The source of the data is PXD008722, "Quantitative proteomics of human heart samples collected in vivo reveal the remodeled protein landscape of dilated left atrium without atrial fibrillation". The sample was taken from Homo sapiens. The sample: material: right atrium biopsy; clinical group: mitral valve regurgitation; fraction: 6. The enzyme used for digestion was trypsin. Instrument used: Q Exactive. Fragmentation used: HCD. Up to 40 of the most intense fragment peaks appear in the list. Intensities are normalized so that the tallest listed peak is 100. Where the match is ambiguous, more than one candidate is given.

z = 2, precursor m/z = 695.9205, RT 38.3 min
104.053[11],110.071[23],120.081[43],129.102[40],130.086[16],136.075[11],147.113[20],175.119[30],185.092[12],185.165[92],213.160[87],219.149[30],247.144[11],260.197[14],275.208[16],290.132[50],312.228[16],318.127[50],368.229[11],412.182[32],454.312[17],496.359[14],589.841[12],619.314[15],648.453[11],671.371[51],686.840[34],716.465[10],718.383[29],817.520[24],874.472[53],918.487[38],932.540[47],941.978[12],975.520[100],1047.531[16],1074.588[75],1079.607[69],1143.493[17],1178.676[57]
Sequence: LVVFDTTLQVKK
Assignment confidence: confident, 99%
Modifications: none
Mass error: +2.4 ppm
From protein: 5'-AMP-activated protein kinase subunit gamma-2 (PRKAG2, Q9UGJ0)
Precursor neutral mass: 1389.826 Da
Peak assignments:
y1 147.113
y2 275.208
y6 716.465
y7 817.520
y8 932.540
y9 1079.607
y10 1178.676
y10^2+ 589.841
b2 213.160
b3 312.228
y1-H2O 129.102
y1-NH3 130.086
a2 185.165
int. DTT 318.127
immonium F 120.081